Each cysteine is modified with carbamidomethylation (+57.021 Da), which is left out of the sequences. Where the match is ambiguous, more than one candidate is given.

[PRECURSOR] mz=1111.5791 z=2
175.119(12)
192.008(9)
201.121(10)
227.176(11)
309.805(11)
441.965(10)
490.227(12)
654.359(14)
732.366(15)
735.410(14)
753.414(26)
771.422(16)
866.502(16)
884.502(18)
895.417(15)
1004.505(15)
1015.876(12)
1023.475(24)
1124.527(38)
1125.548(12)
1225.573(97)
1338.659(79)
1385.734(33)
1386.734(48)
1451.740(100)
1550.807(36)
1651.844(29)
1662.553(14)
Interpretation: LLADGTTVLLTTQYLEEADR 0.99
PTMs: none | Formula: C97H160N24O35 | Calculated monoisotopic mass: 2221.1478 Da | Mass error: -1.9 ppm | Cleavages seen: 11 of 19 | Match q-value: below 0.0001 | Measured neutral mass: 2221.144 Da
Identified fragments:
175.119(12) <y1>
192.008(9) <?>
201.121(10) <?>
227.176(11) <b2>
309.805(11) <?>
441.965(10) <?>
490.227(12) <y4>
654.359(14) <?>
732.366(15) <?>
735.410(14) <?>
753.414(26) <b8-H2O>
771.422(16) <b8>
866.502(16) <b9-H2O>
884.502(18) <b9>
895.417(15) <y7>
1004.505(15) <?>
1015.876(12) <?>
1023.475(24) <y8>
1124.527(38) <y9>
1125.548(12) <?>
1225.573(97) <y10>
1338.659(79) <y11>
1385.734(33) <?>
1386.734(48) <?>
1451.740(100) <y12>
1550.807(36) <y13>
1651.844(29) <y14>
1662.553(14) <?>

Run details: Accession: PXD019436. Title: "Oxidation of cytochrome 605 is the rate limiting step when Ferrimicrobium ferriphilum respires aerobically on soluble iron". Sample origin: Ferrimicrobium acidiphilum DSM 19497. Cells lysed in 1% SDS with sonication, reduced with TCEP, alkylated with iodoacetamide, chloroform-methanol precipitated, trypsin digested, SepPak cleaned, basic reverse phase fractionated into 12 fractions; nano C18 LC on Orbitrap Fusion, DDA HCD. Sample conditions: strain: DSM 19497; material: cells. Protein cleavage by trypsin. Peptides were fragmented with HCD and the spectra were recorded on Orbitrap Fusion.